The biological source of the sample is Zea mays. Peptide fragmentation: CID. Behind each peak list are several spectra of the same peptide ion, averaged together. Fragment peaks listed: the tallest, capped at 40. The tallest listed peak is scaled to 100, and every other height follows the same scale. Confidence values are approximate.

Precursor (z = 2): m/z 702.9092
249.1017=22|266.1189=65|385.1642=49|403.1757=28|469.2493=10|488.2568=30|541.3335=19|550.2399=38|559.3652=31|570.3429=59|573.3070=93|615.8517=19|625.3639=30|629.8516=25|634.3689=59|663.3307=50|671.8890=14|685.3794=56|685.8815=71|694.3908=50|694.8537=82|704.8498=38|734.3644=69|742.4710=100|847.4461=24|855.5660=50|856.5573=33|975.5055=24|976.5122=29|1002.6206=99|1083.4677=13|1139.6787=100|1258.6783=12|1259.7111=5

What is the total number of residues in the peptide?
12 residues.

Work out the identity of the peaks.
[(266.1189, "b2"), (385.1642, "b3-H2O"), (403.1757, "b3"), (469.2493, "int(HFLA)"), (488.2568, "b8^2+"), (541.3335, "y5-NH3"), (550.2399, "b4"), (570.3429, "y10^2+"), (573.3070, "b10^2+"), (629.8516, "b11^2+"), (634.3689, "y11^2+"), (663.3307, "b5"), (694.3908, "parent-NH3^2+"), (734.3644, "b6"), (742.4710, "y7"), (847.4461, "b7"), (855.5660, "y8"), (856.5573, "y8 isotope"), (975.5055, "b8"), (976.5122, "b8 isotope"), (1002.6206, "y9"), (1139.6787, "y10"), (1258.6783, "b11")]

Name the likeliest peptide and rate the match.
HQHFLALQLGLK (99%)